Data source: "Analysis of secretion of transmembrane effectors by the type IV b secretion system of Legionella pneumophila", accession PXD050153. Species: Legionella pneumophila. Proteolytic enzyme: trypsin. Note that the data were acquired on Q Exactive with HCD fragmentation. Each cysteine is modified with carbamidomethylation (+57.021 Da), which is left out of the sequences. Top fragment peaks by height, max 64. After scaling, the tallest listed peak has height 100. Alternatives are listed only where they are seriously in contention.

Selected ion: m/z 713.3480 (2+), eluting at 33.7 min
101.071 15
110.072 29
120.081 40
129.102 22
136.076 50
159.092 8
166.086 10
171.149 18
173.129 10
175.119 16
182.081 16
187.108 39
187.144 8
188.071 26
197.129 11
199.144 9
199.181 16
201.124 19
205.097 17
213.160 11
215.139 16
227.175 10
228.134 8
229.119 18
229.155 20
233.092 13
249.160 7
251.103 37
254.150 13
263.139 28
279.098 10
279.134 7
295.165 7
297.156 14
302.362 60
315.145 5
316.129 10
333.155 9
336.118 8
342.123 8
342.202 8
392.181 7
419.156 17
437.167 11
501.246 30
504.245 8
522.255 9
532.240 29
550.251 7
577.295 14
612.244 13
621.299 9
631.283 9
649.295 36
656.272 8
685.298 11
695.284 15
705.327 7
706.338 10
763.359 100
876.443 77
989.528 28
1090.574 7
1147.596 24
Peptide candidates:
- N[+0.9840]YGTLIGETTAER, probability 98%
Modifications: deamidation on N1
Elemental formula: C60H96N16O24
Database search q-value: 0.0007
Organism: Legionella pneumophila
Neutral mass: 1424.681 Da
Stretches of unproven order: N1-Y2, T9-E12
Ions assigned:
763.36  y(7)
876.44  y(8)
136.08  imm. Y
251.10  a(2)
532.24  b(5)-H2O
989.53  y(9)
1147.60  y(11)
419.16  b(4)-H2O
175.12  y(1)
577.30  y(5)
437.17  b(4)
279.10  b(2)
706.34  y(6)
522.26  a(5)
336.12  b(3)
1090.57  y(10)
550.25  b(5)